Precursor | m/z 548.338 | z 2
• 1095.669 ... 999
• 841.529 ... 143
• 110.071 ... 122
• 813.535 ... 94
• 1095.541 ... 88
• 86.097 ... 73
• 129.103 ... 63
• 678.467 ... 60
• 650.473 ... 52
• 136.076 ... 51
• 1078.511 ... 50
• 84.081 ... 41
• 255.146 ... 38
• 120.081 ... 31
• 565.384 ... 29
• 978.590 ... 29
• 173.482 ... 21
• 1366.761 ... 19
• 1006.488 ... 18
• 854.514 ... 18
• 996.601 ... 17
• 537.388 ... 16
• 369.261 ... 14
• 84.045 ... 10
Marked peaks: 255.146 y2, 369.261 b3, 565.384 b5, 678.467 b6, 841.529 b7, 978.590 b8, 537.388 a5, 650.473 a6, 813.535 a7, 1095.669 p, 86.097 Imm-L/I, 110.071 Imm-H, 136.076 Imm-Y
Assignment: RLVPVLYHV 99%
PTMs: none
Calculated monoisotopic mass: 1094.6600 Da
Bonds covered: 5 of 8
Protein: DNA-directed RNA polymerase, mitochondrial (POLRMT, O00411)
Location: 601-609
Organism: Homo sapiens
Residues the ladder does not order: R1-V3, P4-V5

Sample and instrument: Sample organism: Homo sapiens. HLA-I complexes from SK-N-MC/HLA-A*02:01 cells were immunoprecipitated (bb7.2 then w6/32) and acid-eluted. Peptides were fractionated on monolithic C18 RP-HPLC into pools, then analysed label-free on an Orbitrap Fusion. Prep note: protease digestion skipped. The instrument in this experiment was Orbitrap Fusion.